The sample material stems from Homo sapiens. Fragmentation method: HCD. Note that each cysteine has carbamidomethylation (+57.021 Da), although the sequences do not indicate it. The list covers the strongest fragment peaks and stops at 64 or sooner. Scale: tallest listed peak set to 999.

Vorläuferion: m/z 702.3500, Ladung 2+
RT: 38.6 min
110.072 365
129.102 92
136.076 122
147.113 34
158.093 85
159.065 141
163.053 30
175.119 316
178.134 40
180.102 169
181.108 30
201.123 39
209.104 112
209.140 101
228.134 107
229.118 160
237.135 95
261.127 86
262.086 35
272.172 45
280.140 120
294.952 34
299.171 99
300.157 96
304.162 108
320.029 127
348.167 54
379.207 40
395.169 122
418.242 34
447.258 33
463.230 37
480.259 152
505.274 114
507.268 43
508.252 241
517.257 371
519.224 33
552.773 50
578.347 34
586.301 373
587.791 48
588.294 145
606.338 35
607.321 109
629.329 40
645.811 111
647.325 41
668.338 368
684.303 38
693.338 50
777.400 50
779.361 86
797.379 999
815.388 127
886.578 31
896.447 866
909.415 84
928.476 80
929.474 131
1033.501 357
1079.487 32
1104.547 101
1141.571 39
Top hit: IN(+0.98)AAHVEYSTAAR (0.99)
PTMs: deamidation on N2; Elemental formula: C60H94N18O21; Calculated mass: 1402.6841 Da; Error: +1.0 ppm; Bonds covered: 10 of 12; Stretches of unproven order: T10-A12
Annotated peaks: [(175.119, "y1 +R"), (418.242, "y4 +TAA"), (505.274, "y5 +S"), (668.338, "y6 +Y"), (797.379, "y7 +E"), (896.447, "y8 +V"), (1033.501, "y9 +H"), (517.257, "y9^2"), (1104.547, "y10 +A"), (552.773, "y10^2"), (588.294, "y11^2 +A"), (645.811, "y12^2 +N(+0.98)"), (229.118, "b2 +IN(+0.98)"), (300.157, "b3 +A"), (508.252, "b5 +AH"), (607.321, "b6 +V"), (304.162, "b6^2"), (158.093, "y1-17"), (779.361, "y7-18"), (201.123, "a2"), (480.259, "a5"), (693.338, "precursor-18^2"), (181.108, "internal-AH-28"), (209.104, "internal-AH"), (209.140, "internal-HV-28"), (237.135, "internal-HV"), (280.140, "internal-AAH"), (379.207, "internal-AAHV"), (395.169, "internal-N(+0.98)AAH"), (110.072, "Imm-H"), (136.076, "Imm-Y")]